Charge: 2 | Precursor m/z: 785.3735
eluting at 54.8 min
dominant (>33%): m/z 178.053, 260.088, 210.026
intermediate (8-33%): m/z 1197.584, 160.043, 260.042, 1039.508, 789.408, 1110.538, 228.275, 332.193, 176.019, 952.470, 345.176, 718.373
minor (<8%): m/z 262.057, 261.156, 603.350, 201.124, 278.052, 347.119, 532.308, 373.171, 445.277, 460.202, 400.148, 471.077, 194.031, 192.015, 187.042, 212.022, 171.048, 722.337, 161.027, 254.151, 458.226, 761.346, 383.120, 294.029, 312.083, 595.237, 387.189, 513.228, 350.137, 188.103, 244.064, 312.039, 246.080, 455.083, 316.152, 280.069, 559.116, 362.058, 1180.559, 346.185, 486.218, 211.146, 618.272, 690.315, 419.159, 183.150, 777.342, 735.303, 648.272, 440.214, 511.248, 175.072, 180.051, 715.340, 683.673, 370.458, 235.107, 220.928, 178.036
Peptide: SGDISASYADASIANK
P(correct): 99%
Modified residues: none | Formula: C65H104N18O27 | Theoretical neutral mass: 1568.7318 Da | Precursor mass error: +0.4 ppm | Matched intensity: 38% | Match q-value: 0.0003 | Measured neutral mass: 1568.732 Da | Order not fixed by the main ion series: S1-D3, N15-K16
Explained peaks:
260.088	b3
261.156	y2
316.152	internal-DIS
332.193	y3
345.176	a4
350.137	internal-YAD
373.171	b4
387.189	internal-DISA
445.277	y4
460.202	b5
511.248	y10-H2O++
513.228	b6-H2O
532.308	y5
603.350	y6
618.272	b7
718.373	y7
789.408	y8
952.470	y9
1039.508	y10
1110.538	y11
1180.559	y12-NH3
1197.584	y12

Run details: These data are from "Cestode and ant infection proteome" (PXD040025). This sample is of Temnothorax nylanderi origin. Digested with trypsin. Acquired on Q Exactive HF with HCD.